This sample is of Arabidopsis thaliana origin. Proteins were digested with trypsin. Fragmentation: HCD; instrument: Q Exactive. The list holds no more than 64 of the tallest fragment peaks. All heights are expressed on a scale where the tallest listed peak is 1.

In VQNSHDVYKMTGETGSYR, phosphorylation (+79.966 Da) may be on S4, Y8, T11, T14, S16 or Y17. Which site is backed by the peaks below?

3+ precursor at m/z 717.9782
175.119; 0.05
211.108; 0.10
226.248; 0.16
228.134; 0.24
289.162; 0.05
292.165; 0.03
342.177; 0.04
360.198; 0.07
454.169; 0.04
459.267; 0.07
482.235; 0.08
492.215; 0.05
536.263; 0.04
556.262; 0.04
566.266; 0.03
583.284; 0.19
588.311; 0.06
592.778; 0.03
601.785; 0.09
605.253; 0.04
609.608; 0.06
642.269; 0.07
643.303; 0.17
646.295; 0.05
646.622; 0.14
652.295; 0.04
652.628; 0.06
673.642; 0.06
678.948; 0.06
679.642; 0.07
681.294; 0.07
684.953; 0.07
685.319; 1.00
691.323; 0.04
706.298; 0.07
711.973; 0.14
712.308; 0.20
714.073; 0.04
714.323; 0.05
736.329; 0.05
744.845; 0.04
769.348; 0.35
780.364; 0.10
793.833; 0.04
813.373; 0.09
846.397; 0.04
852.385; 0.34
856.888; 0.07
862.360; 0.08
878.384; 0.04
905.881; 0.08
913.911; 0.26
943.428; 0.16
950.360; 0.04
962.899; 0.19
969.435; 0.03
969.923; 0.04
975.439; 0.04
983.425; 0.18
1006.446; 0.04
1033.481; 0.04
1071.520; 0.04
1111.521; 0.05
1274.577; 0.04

There is a fit between b9++ at 536.263, b10++ at 601.785 and b8 at 943.428 and T11, and none between b9++ at 536.263, b10++ at 601.785 and b8 at 943.428 and Y8. The observation of y5 at 583.284 and y7 at 769.348 is consistent with T11 and inconsistent with T14. y4 at 482.235, y5 at 583.284 and y7 at 769.348 will fit T11 but will not fit S16. The peptide is VQNSHDVYKMT(+79.97)GETGSYR, with the modification on T11.

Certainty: very strong
Annotated peaks: 175.119: y1 | 211.108: b2-NH3 | 228.134: b2 | 292.165: YK internal | 342.177: b3 | 454.169: NSHD internal | 482.235: y4 | 492.215: y9-H3PO4++ | 536.263: b9++ | 556.262: y10-H3PO4++ | 566.266: b5 | 583.284: y5 | 592.778: b10-H2O++ | 601.785: b10++ | 605.253: y10++ | 642.269: y16+++ | 643.303: b11-H3PO4++ | 681.294: b6 | 684.953: y17+++ | 685.319: parent-H3PO4+++ | 711.973: parent-H2O+++ | 712.308: parent-NH3+++ | 744.845: y13-H3PO4++ | 769.348: y7 | 780.364: b7 | 793.833: y13++ | 813.373: y14-H3PO4++ | 852.385: y8-H3PO4 | 856.888: y15-H3PO4++ | 862.360: y14++ | 905.881: y15++ | 913.911: y16-H3PO4++ | 943.428: b8 | 950.360: y8 | 962.899: y16++ | 983.425: y9-H3PO4 | 1071.520: b9 | 1111.521: y10-H3PO4 | 1274.577: y11-H3PO4